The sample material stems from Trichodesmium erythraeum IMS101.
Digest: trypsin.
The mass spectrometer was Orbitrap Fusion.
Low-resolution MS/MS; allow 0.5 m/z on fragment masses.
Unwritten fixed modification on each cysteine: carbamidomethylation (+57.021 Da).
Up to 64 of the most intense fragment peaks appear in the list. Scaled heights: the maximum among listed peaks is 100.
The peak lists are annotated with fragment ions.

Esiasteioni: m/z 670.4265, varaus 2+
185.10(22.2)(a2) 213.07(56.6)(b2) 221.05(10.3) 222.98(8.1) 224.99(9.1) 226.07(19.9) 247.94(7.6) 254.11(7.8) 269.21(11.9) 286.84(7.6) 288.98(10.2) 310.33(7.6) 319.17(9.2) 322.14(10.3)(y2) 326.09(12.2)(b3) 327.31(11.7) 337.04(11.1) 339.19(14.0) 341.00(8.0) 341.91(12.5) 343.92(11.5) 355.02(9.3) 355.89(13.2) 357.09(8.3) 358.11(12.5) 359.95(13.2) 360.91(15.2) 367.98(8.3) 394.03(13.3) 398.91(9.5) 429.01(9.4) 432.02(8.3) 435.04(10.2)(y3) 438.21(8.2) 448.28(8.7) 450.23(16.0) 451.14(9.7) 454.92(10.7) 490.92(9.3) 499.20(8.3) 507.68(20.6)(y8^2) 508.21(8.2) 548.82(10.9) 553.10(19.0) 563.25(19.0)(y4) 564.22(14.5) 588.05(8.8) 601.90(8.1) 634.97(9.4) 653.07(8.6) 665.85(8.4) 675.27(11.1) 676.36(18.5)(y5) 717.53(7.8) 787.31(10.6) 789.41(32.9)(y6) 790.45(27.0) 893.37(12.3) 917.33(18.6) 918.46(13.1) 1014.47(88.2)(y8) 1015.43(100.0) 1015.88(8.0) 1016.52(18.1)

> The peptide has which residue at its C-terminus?
R, arginine.

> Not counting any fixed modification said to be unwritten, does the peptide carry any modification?
Negative.

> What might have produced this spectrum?
VLIPQLLQLFR (confidence 0.99)

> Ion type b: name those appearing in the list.
b2 and b3.

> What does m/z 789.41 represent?
m/z 789.41 corresponds to y6, i.e. the last 6 residues (LLQLFR), charge 1+.

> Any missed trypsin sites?
Missed sites: 0.

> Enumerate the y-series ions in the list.
y2, y3, y4, y5, y6 and y8.